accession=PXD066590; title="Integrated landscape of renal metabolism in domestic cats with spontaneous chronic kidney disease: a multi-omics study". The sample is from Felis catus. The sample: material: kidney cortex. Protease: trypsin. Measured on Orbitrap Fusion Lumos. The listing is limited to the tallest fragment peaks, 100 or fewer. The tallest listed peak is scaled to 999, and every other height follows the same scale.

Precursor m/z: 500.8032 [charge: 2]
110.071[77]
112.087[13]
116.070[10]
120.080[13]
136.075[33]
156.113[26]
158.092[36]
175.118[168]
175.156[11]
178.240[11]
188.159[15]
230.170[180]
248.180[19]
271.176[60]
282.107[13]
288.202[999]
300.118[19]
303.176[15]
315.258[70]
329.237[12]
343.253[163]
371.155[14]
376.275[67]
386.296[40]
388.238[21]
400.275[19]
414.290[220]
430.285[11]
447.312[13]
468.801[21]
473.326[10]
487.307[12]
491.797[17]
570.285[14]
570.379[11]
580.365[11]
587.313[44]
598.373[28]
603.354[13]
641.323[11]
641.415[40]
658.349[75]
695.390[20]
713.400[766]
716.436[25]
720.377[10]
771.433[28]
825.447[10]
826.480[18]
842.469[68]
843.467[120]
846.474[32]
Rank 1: [+229.1629]-LAPSDLR (prob. 0.95)
Mods: a TMT 6/10/11-plex tag on the N-terminus
Theoretical neutral mass: 999.5916 Da
Precursor mass error: +0.3 ppm
Intensity explained: 80%
Bond coverage: 5 of 6
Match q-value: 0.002
Organism: Felis catus
Residues whose order the peaks leave open: P3-S4
Explained peaks: imm R-NH3 112.087, y1-NH3 158.092, y1 175.118, cleaved tag 230.170, y2-NH3 271.176, int PSD-H2O 282.107, y2 288.202, int PSD 300.118, a1 315.258, b1 343.253, int APSD 371.155, a2 386.296, b2 414.290, precursor-H2O 2+ 491.797, y5-NH3 570.285, a4 570.379, b4-H2O 580.365, y5 587.313, b4 598.373, y6-NH3 641.323, y6 658.349, b5-H2O 695.390, b5 713.400, b6 826.480